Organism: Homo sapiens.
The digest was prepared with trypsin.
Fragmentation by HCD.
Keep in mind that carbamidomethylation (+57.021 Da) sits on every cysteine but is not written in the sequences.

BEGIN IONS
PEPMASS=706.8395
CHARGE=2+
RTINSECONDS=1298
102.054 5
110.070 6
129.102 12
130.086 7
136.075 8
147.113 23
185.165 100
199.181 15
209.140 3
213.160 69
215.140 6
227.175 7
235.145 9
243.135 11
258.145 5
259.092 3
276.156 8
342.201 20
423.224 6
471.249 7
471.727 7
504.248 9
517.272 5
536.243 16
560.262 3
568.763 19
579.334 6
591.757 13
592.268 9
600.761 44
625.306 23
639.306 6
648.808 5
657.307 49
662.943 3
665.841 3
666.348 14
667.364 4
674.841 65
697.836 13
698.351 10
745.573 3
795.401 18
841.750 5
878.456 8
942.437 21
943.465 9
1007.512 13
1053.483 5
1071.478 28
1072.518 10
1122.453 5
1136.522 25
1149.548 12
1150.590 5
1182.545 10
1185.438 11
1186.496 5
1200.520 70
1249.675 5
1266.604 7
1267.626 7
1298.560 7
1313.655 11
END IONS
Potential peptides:
1. VLEEM[+15.9949]ESRFEK: confident, 99%
Mods: oxidation on M5
Elemental formula: C60H97N15O22S
Monoisotopic mass: 1411.6653 Da
Mass error: -0.6 ppm
Backbone bonds with an ion: 9 of 10
Source protein: Protein lin-7 homolog C (LIN7C, Q9NUP9)
Position in protein: 177-187
Protein's organism: Homo sapiens
Observed mass: 1411.664 Da
Residues the ladder does not order: S7-R8
Identified fragments: imm(E) = 102.054, y1-H2O = 129.102, y1-NH3 = 130.086, y1 = 147.113, a2 = 185.165, b2 = 213.160, internal LE-CO = 215.140, internal LE = 243.135, y2-H2O = 258.145, internal EE = 259.092, y2 = 276.156, b3 = 342.201, y3 = 423.224, b4 = 471.249, y7++ = 471.727, y8++ = 536.243, b9-H2O++ = 560.262, y9-CH4SO++ = 568.763, y9-H2O++ = 591.757, y9++ = 600.761, y10-CH4SO++ = 625.306, y10++ = 657.307, y5 = 666.348, prec-CH4SO++ = 674.841, prec-H2O++ = 697.836, y6 = 795.401, y7 = 942.437, y8 = 1071.478, y9-CH4SO = 1136.522, y9 = 1200.520